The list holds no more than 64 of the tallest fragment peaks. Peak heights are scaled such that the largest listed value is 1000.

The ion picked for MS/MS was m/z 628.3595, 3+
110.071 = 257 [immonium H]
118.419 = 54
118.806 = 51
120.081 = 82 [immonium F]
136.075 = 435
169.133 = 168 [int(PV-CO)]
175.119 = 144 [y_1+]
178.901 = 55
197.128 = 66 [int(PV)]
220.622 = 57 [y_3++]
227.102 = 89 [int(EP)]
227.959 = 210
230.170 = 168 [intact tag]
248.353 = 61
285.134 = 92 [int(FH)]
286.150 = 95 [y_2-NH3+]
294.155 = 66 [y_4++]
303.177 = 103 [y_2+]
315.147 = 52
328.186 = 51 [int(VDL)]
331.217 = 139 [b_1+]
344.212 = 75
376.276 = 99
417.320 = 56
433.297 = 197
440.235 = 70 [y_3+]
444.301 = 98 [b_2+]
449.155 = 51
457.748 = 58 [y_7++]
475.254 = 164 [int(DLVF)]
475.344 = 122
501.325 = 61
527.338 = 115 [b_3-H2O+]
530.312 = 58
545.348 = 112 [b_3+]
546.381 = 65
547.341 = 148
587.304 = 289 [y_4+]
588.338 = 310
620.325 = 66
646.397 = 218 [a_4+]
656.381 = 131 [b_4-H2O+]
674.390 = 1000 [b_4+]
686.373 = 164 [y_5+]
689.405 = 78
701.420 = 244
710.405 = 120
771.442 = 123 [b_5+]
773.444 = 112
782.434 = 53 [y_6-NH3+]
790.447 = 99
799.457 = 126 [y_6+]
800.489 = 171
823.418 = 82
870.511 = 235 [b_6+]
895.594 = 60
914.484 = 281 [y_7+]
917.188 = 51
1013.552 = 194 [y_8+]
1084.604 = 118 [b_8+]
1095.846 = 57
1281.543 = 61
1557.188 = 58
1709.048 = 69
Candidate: [TMT6plex]-TLTEPVVDLVFHQR [firm]
Formula: C83[13C]4H140N21[15N]O24
Monoisotopic mass: 1882.0515 Da
Mass error: +2.7 ppm
Matched intensity: 59%
Observed mass: 1882.057 Da
Residues whose order the peaks leave open: none

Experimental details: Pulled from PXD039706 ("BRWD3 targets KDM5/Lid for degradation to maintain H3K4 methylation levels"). The analysed material came from Drosophila melanogaster. Experimental condition: material: embryos; time: 18-24 h after egg laying; extract: anti-HA immunoprecipitation; mixed conditions: BRWD3-HA IP and Oregon-R control IP, 3 replicates each. Enzyme: trypsin. The fragmentation method was HCD, and the measurements were made on Orbitrap Fusion.